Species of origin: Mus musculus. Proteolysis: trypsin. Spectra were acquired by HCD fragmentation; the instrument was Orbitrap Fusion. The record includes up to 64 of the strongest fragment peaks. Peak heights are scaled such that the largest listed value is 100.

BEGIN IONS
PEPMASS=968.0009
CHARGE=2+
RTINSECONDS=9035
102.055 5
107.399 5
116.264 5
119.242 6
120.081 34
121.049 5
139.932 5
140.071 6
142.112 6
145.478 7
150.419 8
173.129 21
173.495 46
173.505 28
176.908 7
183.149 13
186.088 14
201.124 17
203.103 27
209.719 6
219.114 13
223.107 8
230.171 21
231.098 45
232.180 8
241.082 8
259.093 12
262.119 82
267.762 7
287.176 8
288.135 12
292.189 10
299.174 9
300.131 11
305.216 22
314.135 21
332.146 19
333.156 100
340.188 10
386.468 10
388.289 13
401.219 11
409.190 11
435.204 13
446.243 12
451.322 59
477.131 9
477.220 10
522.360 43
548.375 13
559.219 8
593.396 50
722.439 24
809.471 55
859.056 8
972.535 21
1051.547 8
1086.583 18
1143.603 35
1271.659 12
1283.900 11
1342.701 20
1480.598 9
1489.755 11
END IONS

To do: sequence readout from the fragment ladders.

Precursor m/z 968.0009, charge 2+, neutral mass 1933.987 Da.

For the y series, read from the C-terminus and start from water plus a proton (19.018):
y1 451.322: +432.304 = K(+304.21)
y2 522.360: +71.038 = A
y3 593.396: +71.036 = A
y4 722.439: +129.043 = E
y5 809.471: +87.032 = S
y6 972.535: +163.064 = Y
y7 1086.583: +114.048 = N
y8 1143.603: +57.020 = G
y9 1271.659: +128.056 = Q
y10 1342.701: +71.042 = A
y11 1489.755: +147.054 = F
Gap between the last y ion and the whole peptide (MH+): 445.24 = a gap of unknown composition

b ions: N-terminus first, starting mass one proton (1.007):
b2 262.119: +261.112 = a gap that fits F + N (order open)
b3 333.156: +71.037 = A
b4 446.243: +113.087 = L/I

From these steps alone: (261.112 Da)ALFAQGNYSEAAK[TMTpro]. L is written for L/I.

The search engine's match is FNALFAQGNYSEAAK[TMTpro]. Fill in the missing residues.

- FN: calculated 261.111, observed 261.112
Whole peptide: calculated 1933.986 Da, measured 1933.987.

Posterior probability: 99%
Peak labels:
102.055,E immonium
120.081,F immonium
186.088,int. NA
219.114,int. FA
262.119,b2
299.174,int. NAL
300.131,int. QGN
305.216,whole tag
333.156,b3
446.243,b4
451.322,y1
522.360,y2
593.396,y3
722.439,y4
809.471,y5
972.535,y6
1086.583,y7
1143.603,y8
1271.659,y9
1342.701,y10
1489.755,y11